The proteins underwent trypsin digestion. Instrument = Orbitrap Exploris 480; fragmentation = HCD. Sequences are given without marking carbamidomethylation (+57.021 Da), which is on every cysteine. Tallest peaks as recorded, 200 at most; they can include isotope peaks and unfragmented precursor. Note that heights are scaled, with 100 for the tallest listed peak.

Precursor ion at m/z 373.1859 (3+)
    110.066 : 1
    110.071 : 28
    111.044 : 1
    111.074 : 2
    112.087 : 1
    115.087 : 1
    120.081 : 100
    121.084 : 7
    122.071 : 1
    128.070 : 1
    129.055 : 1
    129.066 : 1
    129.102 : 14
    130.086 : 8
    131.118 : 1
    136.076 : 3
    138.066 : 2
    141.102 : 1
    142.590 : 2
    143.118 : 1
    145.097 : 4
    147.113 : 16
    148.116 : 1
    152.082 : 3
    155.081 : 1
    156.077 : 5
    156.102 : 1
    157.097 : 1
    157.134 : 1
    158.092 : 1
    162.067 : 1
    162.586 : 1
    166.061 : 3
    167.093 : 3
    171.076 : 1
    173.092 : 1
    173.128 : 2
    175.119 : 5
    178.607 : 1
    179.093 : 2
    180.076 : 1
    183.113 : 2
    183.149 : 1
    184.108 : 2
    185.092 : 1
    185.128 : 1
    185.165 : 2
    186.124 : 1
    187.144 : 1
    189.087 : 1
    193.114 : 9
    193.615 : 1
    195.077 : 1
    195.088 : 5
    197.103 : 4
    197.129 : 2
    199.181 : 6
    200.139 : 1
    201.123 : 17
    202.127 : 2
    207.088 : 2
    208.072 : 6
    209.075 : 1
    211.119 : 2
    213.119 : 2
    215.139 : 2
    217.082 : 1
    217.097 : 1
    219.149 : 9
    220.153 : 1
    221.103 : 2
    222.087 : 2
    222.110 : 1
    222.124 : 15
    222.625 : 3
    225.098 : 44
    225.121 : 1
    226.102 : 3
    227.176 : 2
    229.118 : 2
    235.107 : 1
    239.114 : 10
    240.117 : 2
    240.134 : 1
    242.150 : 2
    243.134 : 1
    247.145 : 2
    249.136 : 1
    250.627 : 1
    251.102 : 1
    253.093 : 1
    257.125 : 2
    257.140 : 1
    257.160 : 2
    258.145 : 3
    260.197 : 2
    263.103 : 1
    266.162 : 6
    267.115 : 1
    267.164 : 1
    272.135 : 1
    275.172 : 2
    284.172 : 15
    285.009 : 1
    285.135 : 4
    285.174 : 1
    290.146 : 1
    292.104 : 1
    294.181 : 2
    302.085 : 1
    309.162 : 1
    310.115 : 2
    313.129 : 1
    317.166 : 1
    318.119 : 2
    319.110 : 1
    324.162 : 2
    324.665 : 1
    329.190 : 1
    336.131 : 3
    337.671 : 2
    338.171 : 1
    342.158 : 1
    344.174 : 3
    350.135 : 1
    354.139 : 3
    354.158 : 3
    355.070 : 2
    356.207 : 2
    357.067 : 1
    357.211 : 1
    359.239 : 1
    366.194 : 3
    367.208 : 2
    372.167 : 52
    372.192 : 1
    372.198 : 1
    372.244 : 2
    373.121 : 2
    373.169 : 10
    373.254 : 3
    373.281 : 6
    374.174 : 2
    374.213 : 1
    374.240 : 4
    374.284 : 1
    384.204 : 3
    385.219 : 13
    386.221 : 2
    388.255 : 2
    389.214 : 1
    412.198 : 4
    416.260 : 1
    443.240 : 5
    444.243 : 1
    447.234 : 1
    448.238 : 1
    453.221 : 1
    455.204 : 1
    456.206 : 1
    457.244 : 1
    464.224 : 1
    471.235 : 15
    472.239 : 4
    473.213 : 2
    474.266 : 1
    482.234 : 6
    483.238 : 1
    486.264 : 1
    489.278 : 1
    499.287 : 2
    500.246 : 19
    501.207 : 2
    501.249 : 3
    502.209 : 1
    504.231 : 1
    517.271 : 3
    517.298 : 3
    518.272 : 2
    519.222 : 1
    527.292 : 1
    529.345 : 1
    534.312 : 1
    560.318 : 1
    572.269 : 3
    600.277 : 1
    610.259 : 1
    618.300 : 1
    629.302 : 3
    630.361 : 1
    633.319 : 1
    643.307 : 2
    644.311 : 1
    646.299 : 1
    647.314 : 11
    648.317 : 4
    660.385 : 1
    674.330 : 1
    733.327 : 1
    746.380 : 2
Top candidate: SHFVFDTHK
Conf.: confident
Alternative assignments: none found
Modifications: none | Molecular formula: C52H72N14O14 | Calculated monoisotopic mass: 1116.5352 Da | Precursor mass error: +0.6 ppm | Order not fixed by the main ion series: S1-H2
Identified fragments:
110.071 imm(H)
111.074 imm(H) M+1
120.081 imm(F)
121.084 imm(F) M+1
129.102 y1-H2O
130.086 y1-NH3
142.590 y2^2+
147.113 y1
148.116 y1 M+1
184.108 y3-H2O^2+
189.087 internal DT-CO
193.114 y3^2+
193.615 y3^2+ M+1
197.103 a2
207.088 b2-H2O
211.119 internal TH-CO
217.082 internal DT
219.149 internal FV-CO
220.153 internal FV-CO M+1
221.103 internal TH-H2O
225.098 b2
226.102 b2 M+1
235.107 internal FD-CO
239.114 internal TH
240.117 internal TH M+1
247.145 internal FV
250.627 y4^2+
257.140 internal HF-CO
263.103 internal FD
266.162 y2-H2O
267.164 y2-H2O M+1
284.172 y2
285.135 internal HF
285.174 y2 M+1
324.162 y5^2+
324.665 y5^2+ M+1
336.131 internal DTH-H2O
344.174 a3
354.139 internal DTH
354.158 b3-H2O
367.208 y3-H2O
384.204 internal HFV
385.219 y3
386.221 y3 M+1
443.240 a4
444.243 a4 M+1
447.234 y7^2+
453.221 b4-H2O
471.235 b4
472.239 b4 M+1
482.234 y4-H2O
483.238 y4-H2O M+1
500.246 y4
501.207 internal FDTH
501.249 y4 M+1
502.209 internal FDTH M+1
618.300 b5
629.302 y5-H2O
647.314 y5
648.317 y5 M+1
733.327 b6
746.380 y6